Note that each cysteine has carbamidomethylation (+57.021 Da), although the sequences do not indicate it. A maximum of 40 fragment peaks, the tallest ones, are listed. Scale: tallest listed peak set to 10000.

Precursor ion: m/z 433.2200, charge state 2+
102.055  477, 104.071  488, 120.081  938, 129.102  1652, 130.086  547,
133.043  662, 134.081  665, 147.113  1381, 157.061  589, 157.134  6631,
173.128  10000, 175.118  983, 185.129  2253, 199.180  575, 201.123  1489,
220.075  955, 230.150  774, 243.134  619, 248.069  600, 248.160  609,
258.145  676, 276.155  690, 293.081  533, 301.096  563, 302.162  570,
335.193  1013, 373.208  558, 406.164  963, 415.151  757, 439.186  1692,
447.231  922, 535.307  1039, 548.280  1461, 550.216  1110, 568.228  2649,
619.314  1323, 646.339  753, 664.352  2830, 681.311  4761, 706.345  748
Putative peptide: ALIEM(diox)EK
Assignment confidence: 0.90
PTMs: dioxidation on M5 | Elemental formula: C36H64N8O14S | Error: -0.9 ppm | Share of listed intensity explained: 44% | Backbone bonds with an ion: 5 of 6 | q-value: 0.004 | Measured neutral mass: 864.425 Da
Marked peaks:
ion	m/z
y1	147.11
y2	276.16
y3	439.19
y4	568.23
y5	681.31
b2	185.13
y1-H2O	129.10
y1-NH3	130.09
y2-H2O	258.15
y4-H2O	550.22
a2	157.13
int IEM(diox)	406.16
imm. E	102.06

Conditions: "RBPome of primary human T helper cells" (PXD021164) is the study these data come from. Species sampled: Homo sapiens. Sample details: material: induced regulatory CD4+ T cells; treatment: UV crosslinking; extract: oligo-dT RNA interactome capture eluate, RNase treated. The enzyme used for digestion was trypsin. Acquired on Q Exactive HF with HCD.